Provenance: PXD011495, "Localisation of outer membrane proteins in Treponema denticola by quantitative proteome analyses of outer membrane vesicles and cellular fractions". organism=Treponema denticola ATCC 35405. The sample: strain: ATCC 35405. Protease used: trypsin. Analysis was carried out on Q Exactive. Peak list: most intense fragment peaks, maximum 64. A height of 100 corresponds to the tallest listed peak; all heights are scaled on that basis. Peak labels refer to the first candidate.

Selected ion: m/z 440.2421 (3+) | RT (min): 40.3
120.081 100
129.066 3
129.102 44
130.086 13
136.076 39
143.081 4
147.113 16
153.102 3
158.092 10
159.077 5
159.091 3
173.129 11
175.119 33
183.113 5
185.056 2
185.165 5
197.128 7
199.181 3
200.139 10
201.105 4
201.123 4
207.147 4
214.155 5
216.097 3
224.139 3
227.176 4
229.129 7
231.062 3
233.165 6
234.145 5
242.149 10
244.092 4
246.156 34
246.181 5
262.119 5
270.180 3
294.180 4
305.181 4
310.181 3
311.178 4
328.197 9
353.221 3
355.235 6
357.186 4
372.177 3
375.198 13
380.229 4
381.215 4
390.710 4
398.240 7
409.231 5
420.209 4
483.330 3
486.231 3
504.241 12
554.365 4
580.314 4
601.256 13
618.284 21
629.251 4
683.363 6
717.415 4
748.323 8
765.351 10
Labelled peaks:
175.119	y1
246.156	y2
375.198	y3
504.241	y4
618.284	y5
765.351	y6
200.139	b2
328.197	b3
554.365	b5
158.092	y1-NH3
229.129	y2-NH3
357.186	y3-H2O
486.231	y4-H2O
601.256	y5-NH3
748.323	y6-NH3
183.113	b2-NH3
199.181	int LL-CO
214.155	int QL-CO
216.097	int NE-CO
227.176	int LL
242.149	int QL
244.092	int NE
262.119	int FN
355.235	int QLL
483.330	int KQLL
120.081	imm F
Peptide candidates:
1) AKQLLFNEEAR (almost certain, 99%)
Modifications: none | Chemical formula: C58H95N17O18 | Cleavages seen: 8 of 10 | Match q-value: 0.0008 | Protein match: Chaperonin GroEL (groEL, Q73NH7) | Position in protein: 2-12 | Order not fixed by the main ion series: A1-K2